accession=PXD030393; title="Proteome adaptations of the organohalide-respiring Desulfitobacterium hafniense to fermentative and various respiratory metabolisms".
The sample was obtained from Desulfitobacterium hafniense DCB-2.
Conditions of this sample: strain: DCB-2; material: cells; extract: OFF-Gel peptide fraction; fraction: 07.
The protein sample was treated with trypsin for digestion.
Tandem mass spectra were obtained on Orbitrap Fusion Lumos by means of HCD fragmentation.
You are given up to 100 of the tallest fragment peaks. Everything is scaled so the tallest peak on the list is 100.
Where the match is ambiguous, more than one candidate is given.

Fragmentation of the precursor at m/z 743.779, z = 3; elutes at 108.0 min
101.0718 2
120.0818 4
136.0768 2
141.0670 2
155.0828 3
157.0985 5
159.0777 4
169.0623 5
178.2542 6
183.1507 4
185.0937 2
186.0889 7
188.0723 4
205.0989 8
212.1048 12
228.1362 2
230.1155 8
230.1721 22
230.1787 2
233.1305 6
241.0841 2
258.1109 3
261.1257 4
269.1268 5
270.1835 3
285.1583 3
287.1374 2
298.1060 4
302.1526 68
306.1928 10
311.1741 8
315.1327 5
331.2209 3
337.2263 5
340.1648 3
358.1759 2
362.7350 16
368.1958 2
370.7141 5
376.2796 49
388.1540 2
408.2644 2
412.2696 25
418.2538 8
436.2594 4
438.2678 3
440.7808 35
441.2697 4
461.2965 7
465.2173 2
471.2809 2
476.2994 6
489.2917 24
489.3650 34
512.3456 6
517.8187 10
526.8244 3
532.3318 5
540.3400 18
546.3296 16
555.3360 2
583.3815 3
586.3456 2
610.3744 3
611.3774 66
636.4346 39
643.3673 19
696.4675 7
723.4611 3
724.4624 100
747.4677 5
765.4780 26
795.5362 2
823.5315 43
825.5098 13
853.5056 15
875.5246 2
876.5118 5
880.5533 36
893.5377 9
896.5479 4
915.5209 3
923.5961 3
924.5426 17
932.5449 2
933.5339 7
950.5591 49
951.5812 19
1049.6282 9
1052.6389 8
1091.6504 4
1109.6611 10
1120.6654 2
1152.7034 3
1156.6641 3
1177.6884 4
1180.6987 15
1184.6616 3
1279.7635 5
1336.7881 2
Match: (+229.16)-PNVAIVGATGAVGQEFLK(+229.16), probability 0.99
Cleavages seen: 15 of 17
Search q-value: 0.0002
What each peak is: b5 724.46, b4 611.38, y6 950.56, y1 376.28, b6 823.53, y3 636.43, b7 880.55, y2 489.37, y4 765.48, tag ion 230.17, b3 540.34, b11 1180.70, internal-GAT-H2O 212.10, b10 1109.66, y7 1049.63, y5 893.54, internal-GAT 230.12, b9 1052.64, a5 696.47, internal-GQ 186.09, y6-NH3 933.53, a3 512.35, internal-GQE 315.13, y5-NH3 876.51, internal-VG 157.10, b12 1279.76, y4-H2O 747.47, y9 1177.69, internal-TG 159.08, b10-H2O 1091.65, b2 441.27, F immonium 120.08, a11 1152.70, internal-NVA 285.16, a4 583.38, internal-IVG 270.18, internal-QE 258.11, y5-H2O(2+) 438.27, Q immonium 101.07, internal-GATG 287.14, b13 1336.79, y6-H2O 932.54, internal-TG-H2O 141.07, y8 1120.67, y5-H2O 875.52, a6 795.54, internal-VGA 228.14